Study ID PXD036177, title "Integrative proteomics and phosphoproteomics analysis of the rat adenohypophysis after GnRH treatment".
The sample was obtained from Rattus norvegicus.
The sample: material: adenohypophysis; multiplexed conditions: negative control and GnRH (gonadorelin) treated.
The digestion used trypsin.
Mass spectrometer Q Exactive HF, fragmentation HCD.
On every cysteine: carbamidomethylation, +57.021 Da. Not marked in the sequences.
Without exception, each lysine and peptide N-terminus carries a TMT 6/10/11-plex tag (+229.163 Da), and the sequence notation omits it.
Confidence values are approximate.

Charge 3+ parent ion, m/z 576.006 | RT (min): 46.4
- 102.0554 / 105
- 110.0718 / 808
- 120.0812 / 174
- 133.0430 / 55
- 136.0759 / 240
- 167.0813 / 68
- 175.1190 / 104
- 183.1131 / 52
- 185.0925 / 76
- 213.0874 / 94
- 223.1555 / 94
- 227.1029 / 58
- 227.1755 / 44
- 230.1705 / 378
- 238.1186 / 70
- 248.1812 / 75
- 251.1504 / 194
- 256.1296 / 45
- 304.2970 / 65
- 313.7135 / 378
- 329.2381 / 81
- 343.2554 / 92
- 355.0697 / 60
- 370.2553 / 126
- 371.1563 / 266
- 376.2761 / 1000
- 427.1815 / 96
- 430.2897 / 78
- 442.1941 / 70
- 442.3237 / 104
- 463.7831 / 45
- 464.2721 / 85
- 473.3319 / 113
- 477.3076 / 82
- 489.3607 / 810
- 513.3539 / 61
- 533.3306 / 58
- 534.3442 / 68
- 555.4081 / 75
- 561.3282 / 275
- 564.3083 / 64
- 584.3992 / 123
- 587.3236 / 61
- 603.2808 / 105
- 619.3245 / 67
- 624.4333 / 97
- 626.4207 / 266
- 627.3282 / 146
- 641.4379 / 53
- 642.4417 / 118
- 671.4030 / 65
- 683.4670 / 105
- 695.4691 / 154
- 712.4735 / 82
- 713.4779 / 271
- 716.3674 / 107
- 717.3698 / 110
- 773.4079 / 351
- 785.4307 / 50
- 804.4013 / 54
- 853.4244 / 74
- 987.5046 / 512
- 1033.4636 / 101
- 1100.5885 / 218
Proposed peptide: ISMPDVDLHIK (confidence 0.50); or ISMPDVDLHLK (confidence 0.50)
These differ only by I and L, which have the same mass.
Measured neutral mass: 1724.996 Da
Labelled peaks (best match): immonium H (110.07), int. PD-28 (185.09), int. PD (213.09), int. LH-28 (223.16), whole tag (230.17), int. LH (251.15), y3^2 (313.71), b1 (343.26), y4^2 (370.26), y1 (376.28), int. PDVD (427.18), b2 (430.29), y6^2 (477.31), y2 (489.36), a3 (533.33), b3 (561.33), b9^2 (619.32), y3 (626.42), b5 (773.41), b7 (987.50), b8 (1100.59)